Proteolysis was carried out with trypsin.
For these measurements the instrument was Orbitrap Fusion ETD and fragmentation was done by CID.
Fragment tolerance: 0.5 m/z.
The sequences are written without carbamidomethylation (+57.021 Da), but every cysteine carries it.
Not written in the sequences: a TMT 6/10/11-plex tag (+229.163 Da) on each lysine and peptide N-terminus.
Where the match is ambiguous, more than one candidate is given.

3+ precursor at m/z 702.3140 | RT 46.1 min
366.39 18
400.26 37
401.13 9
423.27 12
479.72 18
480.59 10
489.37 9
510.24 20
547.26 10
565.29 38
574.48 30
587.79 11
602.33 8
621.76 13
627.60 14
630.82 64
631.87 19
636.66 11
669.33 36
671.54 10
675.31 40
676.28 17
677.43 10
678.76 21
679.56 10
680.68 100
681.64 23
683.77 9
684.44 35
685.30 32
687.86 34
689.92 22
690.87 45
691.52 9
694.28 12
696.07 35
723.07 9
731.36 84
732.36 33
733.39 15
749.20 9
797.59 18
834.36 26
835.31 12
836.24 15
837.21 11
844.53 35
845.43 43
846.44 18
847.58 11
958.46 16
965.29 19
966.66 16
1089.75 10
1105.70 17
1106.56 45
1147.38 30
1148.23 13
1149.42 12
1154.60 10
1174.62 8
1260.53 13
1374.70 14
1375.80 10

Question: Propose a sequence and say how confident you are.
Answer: M[+15.9949]Y[+79.9663]VDPSEINPSM[+15.9949]PQR [secure, 99%]

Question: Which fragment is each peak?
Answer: {"y6": 731.36, "b8^2": 630.82, "y7": 845.43, "b7-H2O^2": 565.29, "y3": 400.26, "b12-H2O^2": 844.53, "b9^2": 687.86, "y6 isotope": 732.36, "b7^2": 574.48, "b7": 1147.38, "b4": 834.36, "y6^2": 366.39, "y7 isotope": 846.44, "y8^2": 479.72, "y8": 958.46, "b9": 1374.70, "b8-H2O^2": 621.76, "b7 isotope": 1148.23, "b8": 1260.53, "y7^2": 423.27, "b4 isotope": 835.31, "y11^2": 636.66, "y10^2": 587.79, "y4": 547.26, "b9 isotope": 1375.80, "y3 isotope": 401.13, "b2-H2O": 602.33, "y10": 1174.62}

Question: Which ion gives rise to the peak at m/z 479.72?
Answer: m/z 479.72 is labelled y8^2, which refers to the last 8 residues (INPSMPQR), charge 2+.

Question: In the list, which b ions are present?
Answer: b4, b7, b8 and b9.

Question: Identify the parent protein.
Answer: 1-phosphatidylinositol 4,5-bisphosphate phosphodiesterase gamma-2 (PLCG2, P16885), residues 758 to 772.

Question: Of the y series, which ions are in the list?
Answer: y3, y4, y6, y7, y8, y10 and y11.